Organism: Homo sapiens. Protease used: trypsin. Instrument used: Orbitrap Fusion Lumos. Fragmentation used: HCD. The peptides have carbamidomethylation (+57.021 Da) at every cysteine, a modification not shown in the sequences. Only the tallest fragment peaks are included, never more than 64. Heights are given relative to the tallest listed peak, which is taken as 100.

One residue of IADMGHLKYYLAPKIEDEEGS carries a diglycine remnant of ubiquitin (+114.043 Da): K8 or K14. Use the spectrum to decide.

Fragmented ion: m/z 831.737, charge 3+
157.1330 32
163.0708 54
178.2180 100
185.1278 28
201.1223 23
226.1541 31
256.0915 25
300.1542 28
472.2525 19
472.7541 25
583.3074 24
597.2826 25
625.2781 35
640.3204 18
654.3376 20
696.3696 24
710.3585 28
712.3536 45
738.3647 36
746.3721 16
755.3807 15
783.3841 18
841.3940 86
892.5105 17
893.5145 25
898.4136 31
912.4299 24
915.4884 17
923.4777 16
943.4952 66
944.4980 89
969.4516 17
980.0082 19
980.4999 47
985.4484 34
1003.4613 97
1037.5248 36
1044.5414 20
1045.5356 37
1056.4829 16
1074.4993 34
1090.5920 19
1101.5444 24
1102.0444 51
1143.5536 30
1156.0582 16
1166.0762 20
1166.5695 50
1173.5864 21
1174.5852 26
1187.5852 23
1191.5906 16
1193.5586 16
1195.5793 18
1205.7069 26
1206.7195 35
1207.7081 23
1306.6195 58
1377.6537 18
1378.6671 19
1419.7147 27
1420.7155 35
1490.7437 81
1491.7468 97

K8 is the site: IADMGHLK[+114.0429]YYLAPKIEDEEGS. Localization to K8 is in line with y9+ at 1003.4613, b10+ at 1306.6195 and b12+ at 1490.7437; localization to K14 is not.

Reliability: 0.99
Marked peaks: 1491.7468 [b12+ isotope], 1003.4613 [y9+], 1490.7437 [b12+], 1306.6195 [b10+], 163.0708 [y2+], 1102.0444 [b18++ isotope], 1166.5695 [b19++ isotope], 980.4999 [b8+], 712.3536 [internal PKIEDE], 738.3647 [b7+], 1420.7155 [b11+ isotope], 625.2781 [b6+], 1074.4993 [y10+], 985.4484 [y9-H2O+], 157.1330 [a2+], 1143.5536 [b9+], 185.1278 [b2+], 710.3585 [b11++], 300.1542 [b3+], 1419.7147 [b11+], 597.2826 [a6+], 1101.5444 [b18++], 583.3074 [internal PKIED], 1187.5852 [y11+], 1166.0762 [b19++], 1056.4829 [y10-H2O+]